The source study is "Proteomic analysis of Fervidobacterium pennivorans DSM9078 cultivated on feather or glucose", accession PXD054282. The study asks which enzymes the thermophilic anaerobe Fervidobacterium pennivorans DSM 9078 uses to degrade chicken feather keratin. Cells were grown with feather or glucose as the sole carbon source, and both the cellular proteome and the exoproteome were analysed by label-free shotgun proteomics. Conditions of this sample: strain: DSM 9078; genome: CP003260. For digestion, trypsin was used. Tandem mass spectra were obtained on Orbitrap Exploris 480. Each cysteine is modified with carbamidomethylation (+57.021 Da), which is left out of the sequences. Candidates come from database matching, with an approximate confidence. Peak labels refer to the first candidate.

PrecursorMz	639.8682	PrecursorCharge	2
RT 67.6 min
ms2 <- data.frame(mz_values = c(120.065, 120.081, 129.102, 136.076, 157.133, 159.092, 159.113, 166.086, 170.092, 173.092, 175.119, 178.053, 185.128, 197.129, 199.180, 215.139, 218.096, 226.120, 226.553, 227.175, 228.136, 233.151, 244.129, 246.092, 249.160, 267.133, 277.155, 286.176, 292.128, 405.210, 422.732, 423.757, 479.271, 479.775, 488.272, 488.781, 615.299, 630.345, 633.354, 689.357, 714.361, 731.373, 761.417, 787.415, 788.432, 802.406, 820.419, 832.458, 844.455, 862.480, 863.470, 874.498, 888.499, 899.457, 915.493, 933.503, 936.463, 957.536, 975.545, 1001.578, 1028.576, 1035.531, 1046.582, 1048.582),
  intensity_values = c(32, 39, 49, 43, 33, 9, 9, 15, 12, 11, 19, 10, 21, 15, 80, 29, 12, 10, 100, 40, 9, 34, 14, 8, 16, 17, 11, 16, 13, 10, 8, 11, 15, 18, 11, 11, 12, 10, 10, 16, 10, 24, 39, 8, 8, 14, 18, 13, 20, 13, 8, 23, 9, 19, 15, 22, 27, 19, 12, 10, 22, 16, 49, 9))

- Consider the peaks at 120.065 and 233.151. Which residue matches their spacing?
  The gap comes to 113.086. The residue that fits is leucine or isoleucine (L/I), residue mass 113.084.

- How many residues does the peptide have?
  The peptide is 11 residues long.

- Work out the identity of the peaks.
  a_2	199.180
b_9	1046.582
immonium Y	136.076
b_2	227.175
b_6	761.417
y_2	233.151
y_1	120.065
y_2-H2O	215.139
b_7	874.498
b_9-H2O	1028.576
b_8-H2O	957.536
b_8-H2O 2+ isotope	479.775
y_9-NH3	1035.531
y_3-H2O	286.176
b_8-H2O 2+	479.271
b_8	975.545
b_8 2+	488.272
b_5	633.354
int YQL	405.210

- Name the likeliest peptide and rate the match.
  ILDKYQLTAIT
Confidence: 99%

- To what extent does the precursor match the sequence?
  Compared with the calculated m/z (639.8688), the error amounts to -1.0 ppm.

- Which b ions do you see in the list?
  b2, b5, b6, b7, b8 and b9.